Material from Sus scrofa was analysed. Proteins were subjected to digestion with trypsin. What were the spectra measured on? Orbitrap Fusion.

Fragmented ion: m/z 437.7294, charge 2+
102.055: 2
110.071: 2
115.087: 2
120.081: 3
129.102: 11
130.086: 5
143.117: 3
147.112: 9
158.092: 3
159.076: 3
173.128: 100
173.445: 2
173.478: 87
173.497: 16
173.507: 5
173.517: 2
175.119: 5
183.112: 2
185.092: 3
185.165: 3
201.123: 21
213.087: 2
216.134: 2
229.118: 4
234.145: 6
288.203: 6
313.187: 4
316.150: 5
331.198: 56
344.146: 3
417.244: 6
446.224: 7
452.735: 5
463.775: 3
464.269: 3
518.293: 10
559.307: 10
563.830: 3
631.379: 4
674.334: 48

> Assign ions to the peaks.
147.112 = y1 +K; 234.145 = y2 +S; 331.198 = y3 +P; 446.224 = y4 +D; 559.307 = y5 +L; 674.334 = y6 +D; 201.123 = b2 +SL; 316.150 = b3 +D; 129.102 = y1-H2O; 130.086 = y1-NH3; 216.134 = y2-H2O; 313.187 = y3-H2O; 183.112 = b2-H2O; 173.128 = a2; 185.092 = PS internal; 213.087 = DP internal; 229.118 = LD internal; 344.146 = DLD internal

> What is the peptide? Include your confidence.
{"SLDLDPSK": "99%"}